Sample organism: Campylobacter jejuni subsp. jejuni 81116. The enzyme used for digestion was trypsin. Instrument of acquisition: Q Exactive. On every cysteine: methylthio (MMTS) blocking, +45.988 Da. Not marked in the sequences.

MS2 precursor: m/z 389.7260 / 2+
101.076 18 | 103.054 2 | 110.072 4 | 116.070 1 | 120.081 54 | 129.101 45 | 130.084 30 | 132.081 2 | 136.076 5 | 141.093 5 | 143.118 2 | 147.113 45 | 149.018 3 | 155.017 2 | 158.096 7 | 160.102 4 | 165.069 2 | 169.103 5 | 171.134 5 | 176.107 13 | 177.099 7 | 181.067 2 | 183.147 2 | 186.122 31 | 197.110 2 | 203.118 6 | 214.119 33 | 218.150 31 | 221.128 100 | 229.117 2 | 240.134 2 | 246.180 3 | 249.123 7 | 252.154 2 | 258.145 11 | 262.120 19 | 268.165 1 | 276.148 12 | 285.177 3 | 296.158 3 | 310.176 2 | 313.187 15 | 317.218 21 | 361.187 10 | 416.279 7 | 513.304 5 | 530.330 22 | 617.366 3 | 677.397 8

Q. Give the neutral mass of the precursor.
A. In daltons, 777.437, from (m/z − 1.00728) × 2.

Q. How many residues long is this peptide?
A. 7 amino acid residues.

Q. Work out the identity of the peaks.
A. 221.128 a2 | 120.081 immonium F | 129.101 y1-H2O | 147.113 y1 | 214.119 internal NV | 218.150 y2 | 186.122 internal NV-CO | 130.084 y1-NH3 | 530.330 y5 | 317.218 y3 | 262.120 internal FN | 313.187 internal NVV | 361.187 internal FNV | 677.397 y6 | 249.123 b2 | 513.304 y5-NH3

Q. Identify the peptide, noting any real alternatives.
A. TFNVVAK (99%)

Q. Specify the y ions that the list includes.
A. y1, y2, y3, y5 and y6.

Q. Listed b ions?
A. b2.

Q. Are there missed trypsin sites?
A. No missed cleavages.